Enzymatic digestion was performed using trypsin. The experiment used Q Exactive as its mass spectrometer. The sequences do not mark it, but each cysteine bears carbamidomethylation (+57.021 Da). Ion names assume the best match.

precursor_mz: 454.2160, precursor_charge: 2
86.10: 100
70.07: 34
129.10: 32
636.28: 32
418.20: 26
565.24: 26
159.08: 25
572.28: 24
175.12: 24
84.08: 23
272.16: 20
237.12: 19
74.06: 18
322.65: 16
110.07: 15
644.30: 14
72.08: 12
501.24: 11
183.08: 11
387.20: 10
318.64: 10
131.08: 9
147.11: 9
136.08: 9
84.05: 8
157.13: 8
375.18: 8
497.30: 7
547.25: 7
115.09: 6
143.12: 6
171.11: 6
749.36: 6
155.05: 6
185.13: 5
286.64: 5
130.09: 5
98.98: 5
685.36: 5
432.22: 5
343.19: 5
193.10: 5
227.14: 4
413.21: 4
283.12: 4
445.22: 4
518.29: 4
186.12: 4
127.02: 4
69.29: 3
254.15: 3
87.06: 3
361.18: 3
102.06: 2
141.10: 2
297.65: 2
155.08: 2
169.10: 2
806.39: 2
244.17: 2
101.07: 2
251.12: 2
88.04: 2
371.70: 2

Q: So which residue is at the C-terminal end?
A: Arginine, R.

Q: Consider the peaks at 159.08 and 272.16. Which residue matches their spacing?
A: Observed difference: 113.08. Matching residue: leucine or isoleucine (L/I). Residue mass: 113.08.

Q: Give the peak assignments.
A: L/I immonium 86.10, y(6) 636.28, y(4) 418.20, y(5) 565.24, b(2) 159.08, y(6)-CH4SO 572.28, y(1) 175.12, b(3) 272.16, a(1) 74.06, y(5)-CH4SO 501.24, y(6)^2 318.64, a(2) 131.08, internal LA-CO 157.13, y(7)^2 375.18, internal GL-CO 143.12, internal GL 171.11, y(7) 749.36, internal LA 185.13, y(6)-CH4SO^2 286.64, y(7)-CH4SO 685.36, y(5)^2 283.12, parent-H2O^2 445.22, b(3)-H2O 254.15, y(3) 361.18, y(8) 806.39, a(3) 244.17, y(5)-CH4SO^2 251.12, D immonium 88.04

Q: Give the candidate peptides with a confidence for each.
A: TGLAM(+15.99)GADR
Probability correct: 99%